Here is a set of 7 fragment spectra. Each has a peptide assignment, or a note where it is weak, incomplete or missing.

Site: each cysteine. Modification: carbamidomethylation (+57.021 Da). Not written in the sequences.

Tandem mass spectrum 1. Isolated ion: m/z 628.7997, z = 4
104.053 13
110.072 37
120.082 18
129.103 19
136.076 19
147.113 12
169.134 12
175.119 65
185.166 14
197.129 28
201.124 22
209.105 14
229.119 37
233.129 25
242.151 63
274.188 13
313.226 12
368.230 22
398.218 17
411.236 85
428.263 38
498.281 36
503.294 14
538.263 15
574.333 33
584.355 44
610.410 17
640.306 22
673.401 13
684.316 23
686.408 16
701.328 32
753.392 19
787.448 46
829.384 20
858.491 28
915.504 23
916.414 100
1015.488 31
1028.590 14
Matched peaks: 175.119 is y1+; 274.188 is y2+; 684.316 is y12++; 640.306 is b6+; 753.392 is b7+; 104.053 is Imm-M; 110.072 is Imm-H; 136.076 is Imm-Y
Suggested sequence: KNDPNAIMPYPESNDEHVGEVR at M+1
Estimated confidence: possible, 60%
Other candidates: something else - possible, 40%

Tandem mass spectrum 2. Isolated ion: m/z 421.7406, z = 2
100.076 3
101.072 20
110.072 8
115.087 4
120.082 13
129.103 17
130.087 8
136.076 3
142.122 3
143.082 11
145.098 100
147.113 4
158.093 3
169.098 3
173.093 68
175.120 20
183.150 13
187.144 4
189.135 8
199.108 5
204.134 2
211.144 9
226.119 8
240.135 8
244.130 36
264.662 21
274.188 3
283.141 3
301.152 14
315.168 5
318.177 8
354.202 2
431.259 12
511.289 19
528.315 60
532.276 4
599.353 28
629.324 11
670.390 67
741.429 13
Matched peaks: 175.120 is y1+; 318.177 is y2+; 431.259 is y3+; 528.315 is y4+; 264.662 is y4++; 599.353 is y5+; 670.390 is y6+; 741.429 is y7+; 173.093 is b2+; 244.130 is b3+; 315.168 is b4+; 158.093 is y1-NH3+; 301.152 is y2-NH3+; 511.289 is y4-NH3+; 226.119 is b3-H2O+; 145.098 is a2+; 115.087 is int. AA-CO; 143.082 is int. AA; 169.098 is int. AP; 183.150 is int. PI-CO; 211.144 is int. PI; 240.135 is int. AAP; 354.202 is int. PIE(me)
Suggested sequence: TAAAPIE(me)R
Estimated confidence: probable, 90%

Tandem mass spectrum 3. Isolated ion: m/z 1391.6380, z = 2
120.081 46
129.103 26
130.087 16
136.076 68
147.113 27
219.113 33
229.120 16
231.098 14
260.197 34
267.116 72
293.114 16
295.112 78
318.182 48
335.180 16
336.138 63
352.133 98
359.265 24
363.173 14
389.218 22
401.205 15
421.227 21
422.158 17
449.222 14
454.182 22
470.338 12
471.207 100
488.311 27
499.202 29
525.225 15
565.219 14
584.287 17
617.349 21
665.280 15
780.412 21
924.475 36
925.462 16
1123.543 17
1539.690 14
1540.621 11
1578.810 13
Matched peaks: 147.113 is y1+; 260.197 is y2+; 359.265 is y3+; 488.311 is y4+; 617.349 is y5+; 780.412 is y6+; 924.475 is y8+; 1539.690 is y14+; 295.112 is b2+; 352.133 is b3+; 499.202 is b4+; 129.103 is y1-H2O+; 130.087 is y1-NH3+; 267.116 is a2+; 471.207 is a4+; 229.120 is int. EV; 231.098 is int. TE; 293.114 is int. YE; 318.182 is int. GFI; 336.138 is int. MGF; 389.218 is int. GFIA; 401.205 is int. ATEV; 422.158 is int. YEE; 449.222 is int. MGFI; 120.081 is Imm-F; 136.076 is Imm-Y
Suggested sequence: YMGFIATEVTQGEDDAQGSYEEVLK at M+2
Estimated confidence: confident, 98%

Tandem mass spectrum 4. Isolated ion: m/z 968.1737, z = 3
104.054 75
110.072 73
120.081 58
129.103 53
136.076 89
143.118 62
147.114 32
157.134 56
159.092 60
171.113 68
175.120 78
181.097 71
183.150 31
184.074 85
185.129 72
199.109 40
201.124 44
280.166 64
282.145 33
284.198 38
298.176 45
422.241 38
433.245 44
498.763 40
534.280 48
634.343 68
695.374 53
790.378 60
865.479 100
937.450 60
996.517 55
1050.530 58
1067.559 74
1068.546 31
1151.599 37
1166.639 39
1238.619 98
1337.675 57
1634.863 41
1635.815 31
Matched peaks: 175.120 is y1+; 790.378 is y6+; 937.450 is y7+; 1050.530 is y8+; 1151.599 is y9+; 1238.619 is y10+; 1337.675 is y11+; 1634.863 is y14+; 422.241 is b4+; 695.374 is b7+; 865.479 is b9+; 996.517 is b10+; 1067.559 is b11+; 1166.639 is b12+; 143.118 is int. IG-CO; 171.113 is int. IG; 181.097 is int. TP-H2O; 199.109 is int. TP; 201.124 is int. VT; 280.166 is int. VTP-H2O; 298.176 is int. VTP; 104.054 is Imm-M; 110.072 is Imm-H; 120.081 is Imm-F; 136.076 is Imm-Y
Suggested sequence: PPLNTATIGMAVTPTVVSTLFSHYLDR at M+1
Estimated confidence: confident, 99%

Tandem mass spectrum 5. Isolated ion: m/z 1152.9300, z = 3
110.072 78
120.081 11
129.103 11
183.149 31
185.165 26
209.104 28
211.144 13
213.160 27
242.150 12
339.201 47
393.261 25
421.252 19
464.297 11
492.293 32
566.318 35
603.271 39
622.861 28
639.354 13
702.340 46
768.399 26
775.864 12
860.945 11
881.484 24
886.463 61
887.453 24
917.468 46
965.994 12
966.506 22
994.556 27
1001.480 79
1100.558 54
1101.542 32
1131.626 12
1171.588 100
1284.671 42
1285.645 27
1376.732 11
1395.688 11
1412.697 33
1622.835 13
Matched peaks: 603.271 is y5+; 702.340 is y6+; 886.463 is y8+; 1001.480 is y9+; 1100.558 is y10+; 1171.588 is y11+; 1284.671 is y12+; 213.160 is b2+; 421.252 is b4+; 492.293 is b5+; 639.354 is b6+; 768.399 is b7+; 881.484 is b8+; 994.556 is b9+; 1131.626 is b10+; 566.318 is b10++; 622.861 is b11++; 917.468 is b16++; 965.994 is b17++; 1395.688 is y13-NH3+; 185.165 is a2+; 393.261 is a4+; 464.297 is a5+; 183.149 is int. PI-CO; 209.104 is int. AH; 211.144 is int. PI; 242.150 is int. IQ; 339.201 is int. PIQ; 110.072 is Imm-H; 120.081 is Imm-F
Suggested sequence: IVAHAFEIIHLMTDQNPIQIAVDAIVNCGPR at M+1
Estimated confidence: likely, 70%
Other candidates: IVAHAFEIIHLMTDQNPIQ(deam)IAVDAIVNCGPR - unlikely, 25%
The 1 Da shift has two readings: isotope or deamidation.

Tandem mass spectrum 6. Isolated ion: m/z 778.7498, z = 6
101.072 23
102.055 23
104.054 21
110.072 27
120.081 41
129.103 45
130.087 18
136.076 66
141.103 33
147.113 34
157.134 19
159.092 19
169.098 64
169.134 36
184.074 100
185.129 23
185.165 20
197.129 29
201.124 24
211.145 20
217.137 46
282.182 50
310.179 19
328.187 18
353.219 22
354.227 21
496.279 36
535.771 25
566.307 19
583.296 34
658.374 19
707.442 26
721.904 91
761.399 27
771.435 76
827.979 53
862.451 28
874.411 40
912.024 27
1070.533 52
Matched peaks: 147.113 is y1+; 310.179 is y2+; 583.296 is y4+; 874.411 is y6+; 1070.533 is y8+; 535.771 is y8++; 566.307 is b5+; 721.904 is b13++; 771.435 is b14++; 827.979 is b15++; 912.024 is b17++; 129.103 is y1-H2O+; 130.087 is y1-NH3+; 217.137 is a2+; 141.103 is int. PA-CO; 157.134 is int. LA-CO; 169.098 is int. PA; 169.134 is int. VP-CO; 185.129 is int. LA; 197.129 is int. VP; 211.145 is int. PL; 282.182 is int. PLA; 328.187 is int. LVD; 496.279 is int. PALVD; 101.072 is Imm-Q; 102.055 is Imm-E; 104.054 is Imm-M; 110.072 is Imm-H; 136.076 is Imm-Y
Suggested sequence: MILAHPDRVPLAQVLPALVDLLPLKEDYEENTPVYQCIYK at M+3
Estimated confidence: likely, 80%
Other candidates: MILAHPDRVPLAQVLPALVDLLPLKEDYEEN(deam)TPVYQCIYK at M+2 - unlikely, 10%
The 1 Da shift has two readings: isotope or deamidation.

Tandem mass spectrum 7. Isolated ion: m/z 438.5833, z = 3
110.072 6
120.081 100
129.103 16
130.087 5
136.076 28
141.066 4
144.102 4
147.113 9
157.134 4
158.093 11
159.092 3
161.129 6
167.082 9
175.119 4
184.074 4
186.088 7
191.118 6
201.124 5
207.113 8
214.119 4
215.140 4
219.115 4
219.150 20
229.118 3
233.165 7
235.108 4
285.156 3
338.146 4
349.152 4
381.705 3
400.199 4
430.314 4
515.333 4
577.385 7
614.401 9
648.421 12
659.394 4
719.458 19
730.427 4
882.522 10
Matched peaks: 175.119 is y1+; 430.314 is y3+; 577.385 is y4+; 648.421 is y5+; 719.458 is y6+; 882.522 is y7+; 158.093 is y1-NH3+; 219.150 is a2+; 186.088 is int. NA; 191.118 is int. AF-CO; 207.113 is int. AY-CO; 214.119 is int. VN; 219.115 is int. AF; 235.108 is int. AY; 285.156 is int. VNA; 349.152 is int. NAY; 120.081 is Imm-F; 136.076 is Imm-Y
Suggested sequence: FVNAYAAFLK(me)R
Estimated confidence: probable, 85%
Other candidates: something else - unlikely, 15%

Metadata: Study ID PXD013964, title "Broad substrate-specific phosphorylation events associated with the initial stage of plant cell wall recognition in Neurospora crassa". The sample material stems from Neurospora crassa. The study asks how Neurospora crassa changes protein phosphorylation in the first minutes after sensing plant cell wall-related sugars. Sucrose-grown wild-type mycelium was starved briefly, then shifted for 2 min to D-galacturonic acid plus L-rhamnose, D-glucose, D-xylose, cellobiose or glucomannodextrins, or kept for 1 h without carbon, with 4 biological replicates. Global proteome and IMAC-enriched phosphoproteome were measured label-free. The protease here was trypsin. The data come from Q Exactive.